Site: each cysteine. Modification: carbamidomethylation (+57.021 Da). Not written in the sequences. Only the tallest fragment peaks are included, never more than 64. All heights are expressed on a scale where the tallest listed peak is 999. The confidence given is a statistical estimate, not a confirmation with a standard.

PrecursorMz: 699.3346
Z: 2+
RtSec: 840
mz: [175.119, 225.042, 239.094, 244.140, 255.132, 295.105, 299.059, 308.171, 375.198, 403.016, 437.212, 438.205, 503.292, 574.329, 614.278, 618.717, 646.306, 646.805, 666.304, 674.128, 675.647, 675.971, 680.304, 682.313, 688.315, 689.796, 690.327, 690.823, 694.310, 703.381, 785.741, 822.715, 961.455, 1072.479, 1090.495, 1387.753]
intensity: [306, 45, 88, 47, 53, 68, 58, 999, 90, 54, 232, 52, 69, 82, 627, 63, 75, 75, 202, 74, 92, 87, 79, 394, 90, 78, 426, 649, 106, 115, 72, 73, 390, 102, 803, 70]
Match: [Acetyl]-KHEEEEAKAER (prob. 0.95)
Modified residues: acetylation on the N-terminus; Theoretical neutral mass: 1396.6583 Da; Explained intensity: 68%; Bond coverage: 7 of 10; Taxon: Homo sapiens; Order not shown by the fragments: A9-E10
Peak assignments: 175.119: y1+ | 375.198: y3+ | 503.292: y4+ | 574.329: y5+ | 961.455: y8+ | 1090.495: y9+ | 614.278: y10++ | 308.171: b2+ | 437.212: b3+ | 1072.479: y9-H2O+ | 690.327: parent-H2O++ | 690.823: parent-NH3++

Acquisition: Sample from Homo sapiens. Protein cleavage by trypsin. Which fragmentation method? HCD.